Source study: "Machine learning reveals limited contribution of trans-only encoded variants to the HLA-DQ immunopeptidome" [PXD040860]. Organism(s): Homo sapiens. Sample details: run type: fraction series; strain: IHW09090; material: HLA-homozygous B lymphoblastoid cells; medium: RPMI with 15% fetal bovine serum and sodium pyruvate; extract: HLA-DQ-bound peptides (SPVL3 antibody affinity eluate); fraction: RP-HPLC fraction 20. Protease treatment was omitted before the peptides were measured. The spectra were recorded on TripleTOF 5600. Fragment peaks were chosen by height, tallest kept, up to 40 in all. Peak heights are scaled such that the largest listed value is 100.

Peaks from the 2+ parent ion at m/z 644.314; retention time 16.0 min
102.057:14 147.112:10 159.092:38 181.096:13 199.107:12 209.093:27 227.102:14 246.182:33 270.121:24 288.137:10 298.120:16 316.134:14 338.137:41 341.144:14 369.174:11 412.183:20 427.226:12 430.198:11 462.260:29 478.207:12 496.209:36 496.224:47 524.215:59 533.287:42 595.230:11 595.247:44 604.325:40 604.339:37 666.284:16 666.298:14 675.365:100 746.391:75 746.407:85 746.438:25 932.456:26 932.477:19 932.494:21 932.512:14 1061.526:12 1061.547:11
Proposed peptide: EPEWAAAASEVK (confidence 99%)
Chemical formula: C57H86N14O20
Calculated monoisotopic mass: 1286.6143 Da
Matched intensity: 56%
Bonds covered: 9 of 11
Species: Homo sapiens
Measured neutral mass: 1286.613 Da
Order taken from the database: E1-P2, S9-E10
Fragment ions: 147.112 is y1; 246.182 is y2; 462.260 is y4; 533.287 is y5; 604.325 is y6; 675.365 is y7; 746.407 is y8; 932.477 is y9; 1061.526 is y10; 227.102 is b2; 209.093 is b2-H2O; 338.137 is b3-H2O; 524.215 is b4-H2O; 595.247 is b5-H2O; 666.284 is b6-H2O; 199.107 is a2; 159.092 is immonium W